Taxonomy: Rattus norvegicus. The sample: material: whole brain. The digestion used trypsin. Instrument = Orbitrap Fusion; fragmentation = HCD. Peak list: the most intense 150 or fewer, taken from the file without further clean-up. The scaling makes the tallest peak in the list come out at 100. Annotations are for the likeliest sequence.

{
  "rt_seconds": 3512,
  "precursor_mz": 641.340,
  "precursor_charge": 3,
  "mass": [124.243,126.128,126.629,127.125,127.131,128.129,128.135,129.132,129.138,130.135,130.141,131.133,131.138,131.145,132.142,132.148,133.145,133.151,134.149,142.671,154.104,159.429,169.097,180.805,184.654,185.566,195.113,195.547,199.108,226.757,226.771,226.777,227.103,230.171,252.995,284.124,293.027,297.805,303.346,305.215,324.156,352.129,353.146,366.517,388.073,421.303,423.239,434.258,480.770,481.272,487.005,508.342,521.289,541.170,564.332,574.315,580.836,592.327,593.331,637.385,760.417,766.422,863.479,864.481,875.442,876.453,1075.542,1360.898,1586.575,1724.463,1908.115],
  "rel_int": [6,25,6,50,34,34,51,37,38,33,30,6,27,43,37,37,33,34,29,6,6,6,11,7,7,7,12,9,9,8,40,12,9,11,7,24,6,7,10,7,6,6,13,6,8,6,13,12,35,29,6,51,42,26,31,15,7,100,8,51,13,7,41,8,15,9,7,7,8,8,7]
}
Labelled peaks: 508.34 (y2 +GK[TMTpro]) | 637.39 (y3 +E) | 766.42 (y4 +E) | 863.48 (y5 +P) | 480.77 (y6++ +P) | 434.26 (b1 +[TMTpro]-E) | 521.29 (b2 +S) | 592.33 (b3 +A) | 760.42 (b5 +PA) | 875.44 (b6 +D) | 423.24 (y5-H2O++) | 574.32 (b3-H2O) | 564.33 (a3) | 169.10 (internal-AP) | 195.11 (internal-PP) | 199.11 (internal-PE-CO) | 227.10 (internal-PE) | 284.12 (internal-PAD) | 324.16 (internal-PPE) | 305.22 (intact tag) | 126.13 (reporter) | 127.13 (reporter) | 127.13 (reporter) | 128.13 (reporter) | 128.14 (reporter) | 129.13 (reporter) | 129.14 (reporter) | 130.14 (reporter) | 130.14 (reporter) | 131.13 (reporter) | 131.14 (reporter) | 131.15 (reporter) | 132.14 (reporter) | 132.15 (reporter) | 133.15 (reporter) | 133.15 (reporter) | 134.15 (reporter) | 481.27 (y6++ M+1) | 593.33 (b3 M+1) | 864.48 (y5 M+1) | 876.45 (b6 M+1)
Candidate: [TMTpro]-ESAPADSPPEEGK[TMTpro] (prob. 99%)
Modified residues: a TMTpro tag on the N-terminus and a TMTpro tag on K13 | Share of listed intensity explained: 81% | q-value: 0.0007 | Neutral mass: 1920.998 Da